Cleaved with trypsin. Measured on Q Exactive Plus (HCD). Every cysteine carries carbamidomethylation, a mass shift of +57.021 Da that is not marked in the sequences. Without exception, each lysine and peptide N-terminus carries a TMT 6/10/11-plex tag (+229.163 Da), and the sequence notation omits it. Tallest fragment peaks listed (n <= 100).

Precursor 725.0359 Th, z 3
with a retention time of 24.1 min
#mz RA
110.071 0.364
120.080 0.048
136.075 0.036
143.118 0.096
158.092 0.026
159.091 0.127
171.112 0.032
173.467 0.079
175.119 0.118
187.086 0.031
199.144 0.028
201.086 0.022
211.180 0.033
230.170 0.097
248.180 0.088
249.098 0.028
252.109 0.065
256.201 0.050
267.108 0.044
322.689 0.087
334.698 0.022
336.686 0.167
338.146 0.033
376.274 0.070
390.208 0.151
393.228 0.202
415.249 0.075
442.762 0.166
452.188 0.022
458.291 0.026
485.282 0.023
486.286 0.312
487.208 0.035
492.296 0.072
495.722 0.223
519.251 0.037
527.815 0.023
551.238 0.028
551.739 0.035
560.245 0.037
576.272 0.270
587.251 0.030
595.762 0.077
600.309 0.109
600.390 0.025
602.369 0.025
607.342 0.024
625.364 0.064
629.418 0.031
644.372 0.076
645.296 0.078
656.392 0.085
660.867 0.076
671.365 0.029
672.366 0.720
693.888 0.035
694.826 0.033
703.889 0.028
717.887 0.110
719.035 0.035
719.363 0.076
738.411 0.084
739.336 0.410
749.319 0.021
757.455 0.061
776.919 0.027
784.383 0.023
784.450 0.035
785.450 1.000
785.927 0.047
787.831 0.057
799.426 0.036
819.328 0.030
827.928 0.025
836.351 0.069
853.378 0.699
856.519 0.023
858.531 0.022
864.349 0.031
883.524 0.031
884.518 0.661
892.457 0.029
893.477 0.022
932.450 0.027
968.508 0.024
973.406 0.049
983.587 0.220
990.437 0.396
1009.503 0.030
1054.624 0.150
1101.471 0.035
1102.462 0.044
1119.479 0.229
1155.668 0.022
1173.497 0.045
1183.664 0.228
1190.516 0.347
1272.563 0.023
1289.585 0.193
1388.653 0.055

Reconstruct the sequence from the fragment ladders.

The precursor has m/z 725.0359 and charge 3+, which gives a neutral mass of 2172.086 Da.

y ions in order from the C-terminus, measured from water plus a proton (19.018):
y1 175.119: +156.101 = R
y 390.208: +215.089 = possibly N + T, or Q + S (order not shown)
y 519.251: +129.043 = E
y 576.272: +57.021 = G
y 739.336: +163.064 = Y
y 853.378: +114.042 = N
y 990.437: +137.059 = H
y 1119.479: +129.042 = E
y 1190.516: +71.037 = A
y 1289.585: +99.069 = V
y 1388.653: +99.068 = V
Gap between the last y ion and the whole peptide (MH+): 784.44 = a gap (residues unknown)

The b ions, taken from the N-terminus, build up from a proton (1.007):
b2 415.249: +414.242 = possibly A + N, or G + Q, after taking off the terminal +229.16 (order not shown)
b3 486.286: +71.037 = A
b4 672.366: +186.080 = W
b5 785.450: +113.084 = L/I
b6 884.518: +99.068 = V
b7 983.587: +99.069 = V
b8 1054.624: +71.037 = A
b9 1183.664: +129.040 = E

These singly charged ions give only part of the sequence: [414.242 Da]AWLVVAEHNYGE[215.089 Da]R. L = Leu or Ile.

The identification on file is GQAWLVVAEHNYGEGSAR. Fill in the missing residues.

Gap 414.242 -> (tmt)-GQ (414.243)
Gap 215.089 -> GSA (215.091)
Whole peptide: calculated 2172.092 Da, measured 2172.086.

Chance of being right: 99%
Peak assignments: b5 (785.450), b4 (672.366), y8 (853.378), b6 (884.518), y7 (739.336), y9 (990.437), H immonium (110.071), y11 (1190.516), b3 (486.286), y6 (576.272), y10 (1119.479), b9 (1183.664), y9++ (495.722), b7 (983.587), y12 (1289.585), y4 (390.208), b8 (1054.624), W immonium (159.091), y1 (175.119), b11++ (717.887), intact tag (230.170), internal-VA-CO (143.118), y12++ (645.296), y11++ (595.762), a4 (644.372), precursor-NH3+++ (719.363), b10++ (660.867), b2 (415.249), y8-NH3 (836.351), internal-HN (252.109), a5 (757.455), y13 (1388.653), y9-NH3 (973.406), y11-NH3 (1173.497), internal-EH (267.108), y10-NH3 (1102.462), y10++ (560.245), y5 (519.251), b12++ (799.426), Y immonium (136.075), y10-H2O (1101.471), precursor-H2O+++ (719.035), y9-NH3++ (487.208), y10-H2O++ isotope (551.739), internal-AEH (338.146), y13++ (694.826), internal-VA (171.112), y11-NH3++ (587.251), b14++ (892.457), internal-EH-H2O (249.098), internal-VV (199.144), y10-H2O++ (551.238), y1-NH3 (158.092), a3 (458.291), b13++ (827.928), a6 (856.519), y12-NH3 (1272.563), internal-AE (201.086), internal-AEHN (452.188), a9 (1155.668)